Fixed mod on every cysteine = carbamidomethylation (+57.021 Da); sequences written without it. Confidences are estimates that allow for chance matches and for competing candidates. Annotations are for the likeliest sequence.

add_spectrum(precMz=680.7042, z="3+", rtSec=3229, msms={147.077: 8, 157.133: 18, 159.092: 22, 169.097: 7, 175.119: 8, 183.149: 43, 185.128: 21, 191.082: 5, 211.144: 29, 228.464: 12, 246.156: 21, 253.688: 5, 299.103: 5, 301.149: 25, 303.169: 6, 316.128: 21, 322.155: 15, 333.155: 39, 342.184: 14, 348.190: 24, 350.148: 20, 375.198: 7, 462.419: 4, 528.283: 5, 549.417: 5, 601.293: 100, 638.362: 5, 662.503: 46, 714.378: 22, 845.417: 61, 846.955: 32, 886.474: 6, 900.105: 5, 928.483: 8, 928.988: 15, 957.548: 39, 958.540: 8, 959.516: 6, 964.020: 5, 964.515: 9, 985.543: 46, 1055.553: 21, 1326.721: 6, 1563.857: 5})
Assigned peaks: 175.119 -> y1 +R, 246.156 -> y2 +A, 375.198 -> y3 +E, 601.293 -> y5 +PE, 301.149 -> y5^2, 714.378 -> y6 +L, 845.417 -> y7 +M, 1055.553 -> y9 +PI, 528.283 -> y9^2, 846.955 -> y15^2, 928.483 -> y16^2 +Y, 185.128 -> b2 +LA, 348.190 -> b3 +Y, 886.474 -> b8, 985.543 -> b9 +V, 1326.721 -> b12 +PIM, 157.133 -> a2, 957.548 -> a9, 183.149 -> int. PI-28, 211.144 -> int. PI, 342.184 -> int. PIM, 638.362 -> int. PIRDGV, 928.988 -> y16^2 M+1
Sequence: LAYPIRDGVPIMLPEEAR
How sure: 99%
Precursor mass error: +1.7 ppm
Intensity explained: 69%
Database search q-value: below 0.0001

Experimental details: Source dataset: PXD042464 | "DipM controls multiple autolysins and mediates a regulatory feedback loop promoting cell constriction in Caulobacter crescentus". The sample originates from Caulobacter vibrioides. Sample details: strain: NA1000 derivative; material: cells; extract: anti-FLAG co-immunoprecipitation after formaldehyde crosslinking. The digest was prepared with trypsin. MS2 spectra: HCD, acquired on Q Exactive Plus.